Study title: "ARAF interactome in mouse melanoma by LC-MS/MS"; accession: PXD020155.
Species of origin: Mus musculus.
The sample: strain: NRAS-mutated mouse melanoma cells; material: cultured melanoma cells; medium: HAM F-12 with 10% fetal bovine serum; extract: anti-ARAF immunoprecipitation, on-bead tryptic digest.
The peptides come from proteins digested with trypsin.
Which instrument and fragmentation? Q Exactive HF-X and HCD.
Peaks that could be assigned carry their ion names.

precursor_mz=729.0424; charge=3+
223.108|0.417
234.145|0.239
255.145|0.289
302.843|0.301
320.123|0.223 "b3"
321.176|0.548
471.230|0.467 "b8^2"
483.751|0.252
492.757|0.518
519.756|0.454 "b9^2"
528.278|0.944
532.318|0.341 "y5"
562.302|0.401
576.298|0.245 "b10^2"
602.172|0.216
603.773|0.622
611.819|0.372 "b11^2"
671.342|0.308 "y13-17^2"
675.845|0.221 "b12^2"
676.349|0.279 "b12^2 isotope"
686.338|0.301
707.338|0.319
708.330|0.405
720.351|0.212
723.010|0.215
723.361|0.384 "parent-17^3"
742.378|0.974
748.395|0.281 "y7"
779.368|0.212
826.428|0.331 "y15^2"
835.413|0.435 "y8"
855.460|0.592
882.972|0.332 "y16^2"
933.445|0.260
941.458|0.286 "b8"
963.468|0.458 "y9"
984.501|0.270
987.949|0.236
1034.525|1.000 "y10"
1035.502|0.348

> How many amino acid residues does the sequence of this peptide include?
A total of 20 residues.

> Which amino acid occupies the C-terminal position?
That is lysine (K).

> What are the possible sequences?
- N(deam)GFTLHRNPIAQSTDGARTK	95%

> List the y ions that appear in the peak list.
y5, y7, y8, y9, y10, y15 and y16.

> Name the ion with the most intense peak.
Ion: y10. m/z: 1034.525. Corresponds to the last 10 residues (AQSTDGARTK), charge 1+.

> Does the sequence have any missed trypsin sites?
Missed cleavage count: 2; located after R7 and R18.